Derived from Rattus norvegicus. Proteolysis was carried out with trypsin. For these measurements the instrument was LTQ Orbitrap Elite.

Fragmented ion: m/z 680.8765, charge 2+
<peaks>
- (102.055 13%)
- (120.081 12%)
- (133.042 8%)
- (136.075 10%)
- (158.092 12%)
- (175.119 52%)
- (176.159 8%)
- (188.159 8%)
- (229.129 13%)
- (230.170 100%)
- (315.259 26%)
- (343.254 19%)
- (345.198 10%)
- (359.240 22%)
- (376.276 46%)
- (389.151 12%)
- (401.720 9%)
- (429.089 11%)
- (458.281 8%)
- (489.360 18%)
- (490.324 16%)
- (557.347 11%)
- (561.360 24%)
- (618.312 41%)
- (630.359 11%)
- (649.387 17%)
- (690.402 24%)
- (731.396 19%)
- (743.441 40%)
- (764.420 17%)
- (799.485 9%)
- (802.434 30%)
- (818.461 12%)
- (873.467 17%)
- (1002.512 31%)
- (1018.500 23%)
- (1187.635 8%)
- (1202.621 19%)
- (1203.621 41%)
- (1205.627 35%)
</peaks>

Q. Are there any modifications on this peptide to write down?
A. Yes, the peptide carries a TMT 6/10/11-plex tag on the N-terminus and carbamidomethylation on C2.

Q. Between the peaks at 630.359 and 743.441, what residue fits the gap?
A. The spacing of 113.082 matches leucine or isoleucine (L/I), whose residue mass is 113.084.

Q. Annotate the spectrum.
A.
mz,ion
102.055,Imm-E
133.042,Imm-C(cam)
158.092,y(1)-NH3
175.119,y(1)
229.129,y(2)-NH3
230.170,cleaved tag
315.259,a(1)
343.254,b(1)
359.240,y(3)
389.151,internal C[Carbamidomethyl]DI
618.312,b(3)
630.359,y(6)
731.396,b(4)
743.441,y(7)
802.434,b(5)
873.467,b(6)
1002.512,b(7)
1018.500,y(9)

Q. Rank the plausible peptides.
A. [TMT6plex]-IC[Carbamidomethyl]DIAAELAR - 0.99

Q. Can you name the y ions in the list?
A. y1, y3, y6, y7 and y9.

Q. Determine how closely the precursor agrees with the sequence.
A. The calculated m/z comes out at 680.8764, for an error of +0.1 ppm.